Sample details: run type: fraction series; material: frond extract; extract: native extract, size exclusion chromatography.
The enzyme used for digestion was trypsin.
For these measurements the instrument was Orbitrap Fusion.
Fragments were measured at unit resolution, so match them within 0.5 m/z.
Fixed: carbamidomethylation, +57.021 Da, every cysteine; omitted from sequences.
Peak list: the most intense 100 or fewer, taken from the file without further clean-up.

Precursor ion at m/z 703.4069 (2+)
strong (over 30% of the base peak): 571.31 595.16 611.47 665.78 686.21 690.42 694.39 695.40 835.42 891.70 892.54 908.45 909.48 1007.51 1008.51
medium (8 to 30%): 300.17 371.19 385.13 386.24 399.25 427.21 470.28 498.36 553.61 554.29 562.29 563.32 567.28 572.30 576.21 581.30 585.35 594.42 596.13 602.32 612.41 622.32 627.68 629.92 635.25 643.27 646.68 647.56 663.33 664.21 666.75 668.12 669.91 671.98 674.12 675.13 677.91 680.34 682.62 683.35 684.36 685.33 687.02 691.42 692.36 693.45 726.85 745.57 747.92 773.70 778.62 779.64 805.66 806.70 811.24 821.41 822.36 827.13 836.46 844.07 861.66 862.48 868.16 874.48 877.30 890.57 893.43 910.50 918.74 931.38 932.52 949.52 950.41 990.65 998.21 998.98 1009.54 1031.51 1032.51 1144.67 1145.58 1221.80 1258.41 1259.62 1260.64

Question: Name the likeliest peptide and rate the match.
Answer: LADVVSLHPVLDK
Probability: 0.99

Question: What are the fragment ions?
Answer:
mz,ion
300.17,b3
371.19,a4
399.25,b4
470.28,a5
498.36,b5
554.29,y5-NH3 or y10 2+
567.28,b6-H2O
571.31,y5
572.30,y5 13C
585.35,b6
611.47,y11 2+
680.34,b7-H2O
694.39,prec-H2O 2+
821.41,y7
835.42,b8
836.46,b8 13C
908.45,y8
932.52,b9
1007.51,y9
1031.51,b10
1144.67,b11
1259.62,b12
1260.64,b12 13C

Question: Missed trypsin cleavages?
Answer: No missed cleavages.

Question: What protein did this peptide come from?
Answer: glycerate dehydrogenase (KP509_01G038500, A0A8T2VJ06), residues 237 to 249.